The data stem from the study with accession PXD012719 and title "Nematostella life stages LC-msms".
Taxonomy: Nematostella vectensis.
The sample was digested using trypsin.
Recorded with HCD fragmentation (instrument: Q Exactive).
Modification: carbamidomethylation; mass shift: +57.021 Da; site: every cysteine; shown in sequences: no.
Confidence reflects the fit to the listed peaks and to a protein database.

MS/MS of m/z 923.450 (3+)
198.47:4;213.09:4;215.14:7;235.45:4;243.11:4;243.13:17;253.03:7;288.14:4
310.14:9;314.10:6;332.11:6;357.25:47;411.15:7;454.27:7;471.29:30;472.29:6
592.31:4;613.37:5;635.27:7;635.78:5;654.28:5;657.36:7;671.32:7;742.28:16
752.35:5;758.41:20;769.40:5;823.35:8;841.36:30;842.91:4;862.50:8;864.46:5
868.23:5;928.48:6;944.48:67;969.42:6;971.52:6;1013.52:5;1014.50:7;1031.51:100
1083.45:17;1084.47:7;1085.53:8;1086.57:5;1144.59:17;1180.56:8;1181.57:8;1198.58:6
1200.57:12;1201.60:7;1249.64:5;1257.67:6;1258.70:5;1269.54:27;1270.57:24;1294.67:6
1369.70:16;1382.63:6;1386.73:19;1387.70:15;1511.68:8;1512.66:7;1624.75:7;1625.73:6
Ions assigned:
y3: 357.25
y4: 471.29
y5: 657.36
y6: 758.41
y8: 944.48
y9: 1031.51
y10: 1144.59
y11: 1257.67
y12: 1386.73
b3: 332.11
b7: 742.28
b8: 841.36
b9: 969.42
b10: 1083.45
b11: 1269.54
b12: 1382.63
b13: 1511.68
b14: 1624.75
y4-NH3: 454.27
y9-H2O: 1013.52
y9-NH3: 1014.50
y12-NH3: 1369.70
b3-H2O: 314.10
b4-H2O: 411.15
b8-H2O: 823.35
int DP: 213.09
int IE-CO: 215.14
int QN: 243.11
int IE: 243.13
int TW: 288.14
int DPP: 310.14
Rank 1: ESDPPDTVQNWIELLSGETWNPLK
ID confidence: firm
Other contenders: none close
Theoretical neutral mass: 2767.3341 Da
Share of listed intensity explained: 70%
Bond coverage: 15 of 23
Protein: Golgi phosphoprotein 3 (NEMVEDRAFT_v1g181456, A7RSE7)
Position in protein: 128-151
Observed mass: 2767.328 Da
Stretches of unproven order: E1-D3, P4-T7, G17-E18, P22-K24